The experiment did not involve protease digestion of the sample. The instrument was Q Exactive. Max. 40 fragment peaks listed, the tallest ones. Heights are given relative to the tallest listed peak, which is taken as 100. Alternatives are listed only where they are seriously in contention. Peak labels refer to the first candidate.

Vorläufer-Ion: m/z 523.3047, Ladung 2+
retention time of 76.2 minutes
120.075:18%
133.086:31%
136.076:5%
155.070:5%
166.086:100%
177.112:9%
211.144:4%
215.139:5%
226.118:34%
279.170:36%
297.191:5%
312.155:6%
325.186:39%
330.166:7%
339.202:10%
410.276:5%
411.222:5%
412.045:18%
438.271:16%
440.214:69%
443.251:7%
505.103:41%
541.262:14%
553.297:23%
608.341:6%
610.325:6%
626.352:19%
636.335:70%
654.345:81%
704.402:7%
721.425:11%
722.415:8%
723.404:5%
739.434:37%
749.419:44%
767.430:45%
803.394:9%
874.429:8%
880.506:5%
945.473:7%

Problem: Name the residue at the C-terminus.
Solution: Residue: phenylalanine (F).

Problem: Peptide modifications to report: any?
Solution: No, there is none to report.

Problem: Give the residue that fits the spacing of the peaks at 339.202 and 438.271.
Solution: The peaks are 99.069 apart, matching valine (V) with residue mass 99.068.

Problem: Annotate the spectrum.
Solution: 166.086 y1; 211.144 b2; 215.139 int TI; 226.118 int PQ; 279.170 y2; 312.155 int DTI-18; 325.186 int PQV; 330.166 int DTI; 339.202 b3; 410.276 a4; 438.271 b4; 440.214 int PQVD; 443.251 int DTIL; 541.262 int PQVDT; 553.297 b5; 626.352 a6; 636.335 b6-18; 654.345 b6; 739.434 a7; 749.419 b7-18; 767.430 b7; 880.506 b8

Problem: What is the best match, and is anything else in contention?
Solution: LPQVDTILF
P(correct): 99%
Not ruled out: none in contention